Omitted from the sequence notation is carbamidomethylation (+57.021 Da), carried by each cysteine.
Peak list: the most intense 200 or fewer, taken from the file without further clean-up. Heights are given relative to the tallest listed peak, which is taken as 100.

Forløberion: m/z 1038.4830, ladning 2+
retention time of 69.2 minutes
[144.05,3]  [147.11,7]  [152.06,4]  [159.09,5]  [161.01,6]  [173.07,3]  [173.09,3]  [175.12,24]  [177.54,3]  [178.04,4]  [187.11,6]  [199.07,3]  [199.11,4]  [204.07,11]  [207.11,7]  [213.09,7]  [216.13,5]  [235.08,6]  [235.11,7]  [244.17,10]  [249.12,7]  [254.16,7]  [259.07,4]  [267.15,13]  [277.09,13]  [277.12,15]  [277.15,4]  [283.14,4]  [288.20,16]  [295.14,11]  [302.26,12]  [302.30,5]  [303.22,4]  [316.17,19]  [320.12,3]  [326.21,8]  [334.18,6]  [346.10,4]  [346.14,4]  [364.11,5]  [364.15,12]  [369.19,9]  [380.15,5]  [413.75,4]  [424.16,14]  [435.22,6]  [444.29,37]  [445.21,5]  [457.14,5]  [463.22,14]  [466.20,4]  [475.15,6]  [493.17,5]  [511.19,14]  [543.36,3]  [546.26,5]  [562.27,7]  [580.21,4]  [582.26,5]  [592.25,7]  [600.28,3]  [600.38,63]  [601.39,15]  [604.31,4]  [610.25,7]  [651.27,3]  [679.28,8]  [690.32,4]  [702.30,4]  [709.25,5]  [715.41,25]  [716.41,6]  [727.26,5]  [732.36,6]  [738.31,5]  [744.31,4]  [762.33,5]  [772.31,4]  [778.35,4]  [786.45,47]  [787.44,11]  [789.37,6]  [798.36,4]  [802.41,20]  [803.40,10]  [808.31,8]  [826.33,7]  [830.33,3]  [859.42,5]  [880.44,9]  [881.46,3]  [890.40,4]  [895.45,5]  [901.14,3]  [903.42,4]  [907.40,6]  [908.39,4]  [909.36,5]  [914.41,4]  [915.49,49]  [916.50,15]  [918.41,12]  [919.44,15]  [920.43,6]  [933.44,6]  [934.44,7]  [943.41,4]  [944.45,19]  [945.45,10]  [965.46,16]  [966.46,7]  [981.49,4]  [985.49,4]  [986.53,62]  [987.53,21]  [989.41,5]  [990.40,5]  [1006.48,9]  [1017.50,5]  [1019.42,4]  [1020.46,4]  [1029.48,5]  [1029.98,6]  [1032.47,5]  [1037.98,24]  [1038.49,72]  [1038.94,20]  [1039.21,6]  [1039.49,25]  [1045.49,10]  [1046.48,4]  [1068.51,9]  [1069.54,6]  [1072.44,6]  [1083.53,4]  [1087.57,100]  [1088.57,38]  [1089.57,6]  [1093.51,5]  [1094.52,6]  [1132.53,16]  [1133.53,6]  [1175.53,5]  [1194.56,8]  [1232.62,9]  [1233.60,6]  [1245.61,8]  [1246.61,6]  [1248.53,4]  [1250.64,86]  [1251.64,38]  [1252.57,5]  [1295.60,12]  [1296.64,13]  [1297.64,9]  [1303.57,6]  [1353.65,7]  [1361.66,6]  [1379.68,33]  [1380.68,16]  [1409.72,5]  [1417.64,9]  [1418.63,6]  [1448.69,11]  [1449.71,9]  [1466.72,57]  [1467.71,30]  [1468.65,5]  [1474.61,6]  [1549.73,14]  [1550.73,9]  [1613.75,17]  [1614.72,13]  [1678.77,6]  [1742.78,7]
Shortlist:
1) VSFEM(ox)SEYTAEADGVGVLR	0.99
Calculated monoisotopic mass: 2074.9517 Da; Observed mass: 2074.951 Da
Matched peaks: 175.12 [y1 +R], 288.20 [y2 +L], 444.29 [y4 +GV], 543.36 [y5 +V], 600.38 [y6 +G], 715.41 [y7 +D], 786.45 [y8 +A], 915.49 [y9 +E], 986.53 [y10 +A], 1087.57 [y11 +T], 1250.64 [y12 +Y], 1379.68 [y13 +E], 1466.72 [y14 +S], 1613.75 [y15 +M(ox)], 1742.78 [y16 +E], 187.11 [b2 +VS], 334.18 [b3 +F], 463.22 [b4 +E], 610.25 [b5 +M(ox)], 826.33 [b7 +SE], 1232.62 [y12-18], 1361.66 [y13-18], 1448.69 [y14-18], 316.17 [b3-18], 445.21 [b4-18], 546.26 [b5-64], 592.25 [b5-18], 679.28 [b6-18], 762.33 [b7-64], 808.31 [b7-18], 1072.44 [b9-18], 435.22 [a4], 582.26 [a5], 1006.48 [p-64^2], 1029.48 [p-18^2], 173.09 [internal-TA], 207.11 [internal-SF-28], 235.08 [internal-M(ox)S], 235.11 [internal-SF], 249.12 [internal-FE-28], 259.07 [internal-EM(ox)-18], 277.09 [internal-EM(ox)], 277.12 [internal-FE], 364.15 [internal-SFE], 380.15 [internal-SEY], 424.16 [internal-FEM(ox)], 511.19 [internal-SFEM(ox)], 601.39 [y6 isotope], 716.41 [y7 isotope], 916.50 [y9 isotope], 987.53 [y10 isotope], 1029.98 [p-18^2 isotope], 1088.57 [y11 isotope], 1089.57 [y11 2nd isotope], 1251.64 [y12 isotope], 1380.68 [y13 isotope], 1449.71 [y14-18 isotope], 1467.71 [y14 isotope]

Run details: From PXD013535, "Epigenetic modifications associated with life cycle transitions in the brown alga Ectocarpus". Taxon: Ectocarpus siliculosus. The protease here was trypsin. Fragmentation: HCD; instrument: Q Exactive HF-X.